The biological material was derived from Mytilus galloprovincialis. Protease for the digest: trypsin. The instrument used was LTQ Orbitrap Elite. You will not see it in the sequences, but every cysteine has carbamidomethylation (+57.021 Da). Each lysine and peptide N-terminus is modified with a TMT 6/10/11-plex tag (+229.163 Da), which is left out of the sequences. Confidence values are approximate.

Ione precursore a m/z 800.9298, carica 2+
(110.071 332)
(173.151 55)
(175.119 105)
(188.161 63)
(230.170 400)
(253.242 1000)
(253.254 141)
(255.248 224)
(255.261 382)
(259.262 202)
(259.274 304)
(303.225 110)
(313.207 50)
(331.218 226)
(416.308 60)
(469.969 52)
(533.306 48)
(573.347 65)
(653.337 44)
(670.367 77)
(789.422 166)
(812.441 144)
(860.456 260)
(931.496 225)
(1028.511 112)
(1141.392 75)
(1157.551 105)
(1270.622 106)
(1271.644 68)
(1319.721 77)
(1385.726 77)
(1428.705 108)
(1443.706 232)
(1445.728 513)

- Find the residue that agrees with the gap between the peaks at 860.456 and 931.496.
  Observed 71.040, residue mass 71.037, matched to alanine (A).

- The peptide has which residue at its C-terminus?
  R, that is, arginine.

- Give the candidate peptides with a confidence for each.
  TIESEAAHGTVTR (very strong)

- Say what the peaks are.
  175.119 (y1), 533.306 (y5), 670.367 (y6), 812.441 (y8), 1028.511 (y10), 1157.551 (y11), 1270.622 (y12), 331.218 (b1), 573.347 (b3), 789.422 (b5), 860.456 (b6), 931.496 (b7), 653.337 (y6-NH3), 303.225 (a1), 416.308 (a2), 110.071 (imm H), 230.170 (tag ion)

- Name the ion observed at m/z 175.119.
  At m/z 175.119: y1, corresponding to the last residue (R), charge 1+.